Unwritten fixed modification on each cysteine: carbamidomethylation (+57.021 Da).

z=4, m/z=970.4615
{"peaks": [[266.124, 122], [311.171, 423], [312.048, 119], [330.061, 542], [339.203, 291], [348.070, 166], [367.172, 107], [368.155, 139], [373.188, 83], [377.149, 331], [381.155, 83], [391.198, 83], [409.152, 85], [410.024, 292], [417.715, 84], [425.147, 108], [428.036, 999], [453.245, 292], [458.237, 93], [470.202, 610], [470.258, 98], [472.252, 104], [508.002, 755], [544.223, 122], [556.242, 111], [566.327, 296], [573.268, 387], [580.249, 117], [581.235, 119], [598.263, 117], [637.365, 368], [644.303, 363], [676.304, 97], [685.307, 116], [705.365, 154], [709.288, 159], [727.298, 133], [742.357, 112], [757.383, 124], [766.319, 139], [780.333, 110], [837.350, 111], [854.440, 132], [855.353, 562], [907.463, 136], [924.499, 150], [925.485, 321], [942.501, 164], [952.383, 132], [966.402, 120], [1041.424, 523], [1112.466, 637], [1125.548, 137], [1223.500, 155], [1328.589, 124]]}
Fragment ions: y4 (470.202) | y5 (598.263) | y6 (727.298) | y8 (855.353) | y10 (1041.424) | y11 (1112.466) | b9 (942.501) | y5-H2O (580.249) | y5-NH3 (581.235) | y6-H2O (709.288) | y7-H2O (780.333) | y8-H2O (837.350) | y9-H2O (966.402) | y12-NH3 (1223.500) | b8-NH3 (854.440) | b9-H2O (924.499) | b9-NH3 (925.485) | int PVN (311.171) | int PQL (339.203) | int FPQ (373.188) | int NFD (377.149) | int NYL (391.198) | int FM[Oxidation]N (409.152) | int M[Oxidation]NY (425.147) | int PQLN (453.245) | int PVNF (458.237) | int PQLNL (566.327) | int PVNFD (573.268) | int PQLNLA (637.365) | int PVNFDA (644.303)
Plausible peptides:
- GTFPQLNLAPVNFDALFM[Oxidation]NYLQQQAGEGAEQHQDA 0.60

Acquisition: organism=Klebsiella pneumoniae. Sample conditions: extract: phosphopeptide enrichment. Enzymatic digestion was performed using trypsin. Measurements were performed with TripleTOF 5600 as the instrument.